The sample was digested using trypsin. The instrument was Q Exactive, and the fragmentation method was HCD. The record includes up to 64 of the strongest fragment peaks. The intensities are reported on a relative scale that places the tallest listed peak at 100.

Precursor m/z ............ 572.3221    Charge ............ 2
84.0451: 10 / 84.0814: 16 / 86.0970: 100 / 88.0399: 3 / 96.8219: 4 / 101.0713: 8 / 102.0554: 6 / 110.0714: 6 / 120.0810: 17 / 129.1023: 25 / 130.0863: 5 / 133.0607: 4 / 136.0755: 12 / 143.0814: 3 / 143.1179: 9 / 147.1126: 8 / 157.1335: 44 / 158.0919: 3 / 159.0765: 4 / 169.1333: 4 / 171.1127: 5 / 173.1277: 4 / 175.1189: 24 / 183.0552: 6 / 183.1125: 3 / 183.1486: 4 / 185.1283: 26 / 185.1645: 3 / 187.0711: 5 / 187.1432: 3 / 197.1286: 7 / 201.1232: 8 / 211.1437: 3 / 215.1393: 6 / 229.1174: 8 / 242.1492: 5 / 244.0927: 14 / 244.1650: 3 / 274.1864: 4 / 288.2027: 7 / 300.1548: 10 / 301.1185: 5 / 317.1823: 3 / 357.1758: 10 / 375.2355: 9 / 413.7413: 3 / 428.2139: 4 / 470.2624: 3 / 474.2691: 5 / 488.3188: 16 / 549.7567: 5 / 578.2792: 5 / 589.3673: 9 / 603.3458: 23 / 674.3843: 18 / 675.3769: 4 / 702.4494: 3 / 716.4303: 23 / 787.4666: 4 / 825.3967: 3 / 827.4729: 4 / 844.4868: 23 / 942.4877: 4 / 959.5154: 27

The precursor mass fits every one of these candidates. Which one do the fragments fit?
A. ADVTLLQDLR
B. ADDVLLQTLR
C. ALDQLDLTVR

ALDQLDLTVR, labeled C. b and y ions matched: 3 for A, 3 for B and 11 for C.

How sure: 0.99
What each peak is:
imm(Q-NH3): 84.0451
imm(L/I): 86.0970
imm(D): 88.0399
imm(Q): 101.0713
a2: 157.1335
y1-NH3: 158.0919
TV-CO internal: 173.1277
y1: 175.1189
TV-H2O internal: 183.1125
b2: 185.1283
LT-CO internal: 187.1432
LT-H2O internal: 197.1286
TV internal: 201.1232
LT internal: 215.1393
LD internal: 229.1174
QL internal: 242.1492
DQ internal: 244.0927
y2: 274.1864
b3: 300.1548
LDQ internal: 357.1758
y3: 375.2355
y7-H2O++: 413.7413
b4: 428.2139
LDQL internal: 470.2624
y4: 488.3188
y5: 603.3458
y6: 716.4303
y7: 844.4868
y8-NH3: 942.4877
y8: 959.5154